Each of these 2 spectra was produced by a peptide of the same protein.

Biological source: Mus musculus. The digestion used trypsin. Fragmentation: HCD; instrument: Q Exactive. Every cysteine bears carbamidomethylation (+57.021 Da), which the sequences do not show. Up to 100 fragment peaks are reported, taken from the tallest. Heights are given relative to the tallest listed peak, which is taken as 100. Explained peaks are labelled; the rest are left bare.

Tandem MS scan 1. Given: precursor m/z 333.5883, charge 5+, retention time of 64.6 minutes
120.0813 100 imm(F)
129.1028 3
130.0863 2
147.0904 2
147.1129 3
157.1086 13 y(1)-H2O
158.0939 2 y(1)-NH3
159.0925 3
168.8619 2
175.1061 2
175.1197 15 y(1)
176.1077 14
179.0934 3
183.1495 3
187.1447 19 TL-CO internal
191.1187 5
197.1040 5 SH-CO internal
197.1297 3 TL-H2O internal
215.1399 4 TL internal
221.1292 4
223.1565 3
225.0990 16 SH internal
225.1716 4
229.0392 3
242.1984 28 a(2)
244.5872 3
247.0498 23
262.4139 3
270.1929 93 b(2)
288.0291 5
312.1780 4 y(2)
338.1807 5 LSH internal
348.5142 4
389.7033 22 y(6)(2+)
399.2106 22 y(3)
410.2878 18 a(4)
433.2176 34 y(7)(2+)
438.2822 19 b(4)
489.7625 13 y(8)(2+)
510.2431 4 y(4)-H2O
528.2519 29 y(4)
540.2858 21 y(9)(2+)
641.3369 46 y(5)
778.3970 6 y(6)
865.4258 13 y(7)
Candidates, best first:
  RLPAFTLSHLESHR [high, 99%]

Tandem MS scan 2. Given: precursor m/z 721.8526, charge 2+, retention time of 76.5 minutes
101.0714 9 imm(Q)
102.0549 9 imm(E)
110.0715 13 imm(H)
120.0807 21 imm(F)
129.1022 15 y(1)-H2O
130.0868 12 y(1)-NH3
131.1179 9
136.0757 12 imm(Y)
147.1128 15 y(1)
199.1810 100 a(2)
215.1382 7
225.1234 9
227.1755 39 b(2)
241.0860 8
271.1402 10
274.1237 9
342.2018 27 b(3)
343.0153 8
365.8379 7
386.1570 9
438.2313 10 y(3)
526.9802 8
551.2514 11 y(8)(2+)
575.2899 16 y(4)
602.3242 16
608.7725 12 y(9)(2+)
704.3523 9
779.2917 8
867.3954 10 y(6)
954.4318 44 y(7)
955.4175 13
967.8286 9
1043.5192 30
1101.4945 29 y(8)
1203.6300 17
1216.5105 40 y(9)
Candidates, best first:
  LLDFSYEHYQK [high, 99%]

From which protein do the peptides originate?
BOS complex subunit NCLN (Ncln, Q8VCM8).

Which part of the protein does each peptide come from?
LLDFSYEHYQK (89-99), RLPAFTLSHLESHR (379-392).

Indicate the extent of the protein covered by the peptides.
The coverage comes to 25 of 563 residues, or 4%.